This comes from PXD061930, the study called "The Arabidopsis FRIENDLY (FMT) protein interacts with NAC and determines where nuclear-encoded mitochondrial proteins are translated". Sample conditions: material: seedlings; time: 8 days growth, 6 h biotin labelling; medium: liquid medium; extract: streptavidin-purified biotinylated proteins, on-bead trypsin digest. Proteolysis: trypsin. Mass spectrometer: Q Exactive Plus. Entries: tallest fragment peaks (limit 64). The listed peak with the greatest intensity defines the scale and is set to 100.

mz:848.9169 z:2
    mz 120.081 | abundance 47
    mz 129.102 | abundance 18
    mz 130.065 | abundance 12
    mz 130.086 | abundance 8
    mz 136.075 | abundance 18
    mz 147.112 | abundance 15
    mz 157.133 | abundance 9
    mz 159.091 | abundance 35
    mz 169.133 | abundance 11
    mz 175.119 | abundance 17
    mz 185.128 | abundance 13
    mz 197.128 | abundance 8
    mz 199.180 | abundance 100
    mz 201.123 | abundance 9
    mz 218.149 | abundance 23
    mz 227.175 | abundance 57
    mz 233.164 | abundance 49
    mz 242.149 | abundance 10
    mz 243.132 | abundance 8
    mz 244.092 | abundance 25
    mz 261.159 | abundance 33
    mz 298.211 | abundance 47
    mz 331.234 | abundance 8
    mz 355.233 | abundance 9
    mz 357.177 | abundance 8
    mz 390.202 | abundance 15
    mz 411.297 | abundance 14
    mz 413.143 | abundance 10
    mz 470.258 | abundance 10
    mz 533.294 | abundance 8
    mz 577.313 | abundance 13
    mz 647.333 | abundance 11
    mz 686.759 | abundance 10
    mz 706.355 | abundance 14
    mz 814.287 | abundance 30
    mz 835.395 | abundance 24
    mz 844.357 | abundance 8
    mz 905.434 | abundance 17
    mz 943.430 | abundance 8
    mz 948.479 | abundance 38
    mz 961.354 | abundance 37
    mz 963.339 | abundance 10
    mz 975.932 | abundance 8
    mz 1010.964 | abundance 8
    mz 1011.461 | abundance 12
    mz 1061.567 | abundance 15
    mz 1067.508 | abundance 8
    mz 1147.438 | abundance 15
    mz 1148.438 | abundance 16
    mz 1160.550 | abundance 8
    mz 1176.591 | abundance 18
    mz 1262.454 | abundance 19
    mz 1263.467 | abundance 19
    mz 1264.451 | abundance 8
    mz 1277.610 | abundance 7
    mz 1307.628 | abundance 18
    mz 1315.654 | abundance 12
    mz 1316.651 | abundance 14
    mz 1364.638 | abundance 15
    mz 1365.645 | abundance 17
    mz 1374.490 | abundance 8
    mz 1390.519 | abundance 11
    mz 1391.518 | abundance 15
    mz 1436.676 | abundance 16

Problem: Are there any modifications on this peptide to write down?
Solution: The answer is no.

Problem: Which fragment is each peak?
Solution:
imm(F) 120.081
y1 175.119
a2 233.164
b2 261.159
b3 390.202
y5 577.313
y6 706.355
y7 835.395
y8 948.479
y9 1061.567
y10 1176.591
y11 1307.628
y12 1436.676

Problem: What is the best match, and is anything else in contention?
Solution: FLEMDILEEGLTMR (prob. 99%)

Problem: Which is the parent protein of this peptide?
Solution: Villin-1 (VLN1, O81643), residues 681 to 694 (not unique: other genes encoding it, 4).

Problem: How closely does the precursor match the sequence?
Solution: Since the calculated m/z is 848.9179, the error works out to -1.1 ppm.

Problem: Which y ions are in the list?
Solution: y1, y5, y6, y7, y8, y9, y10, y11 and y12.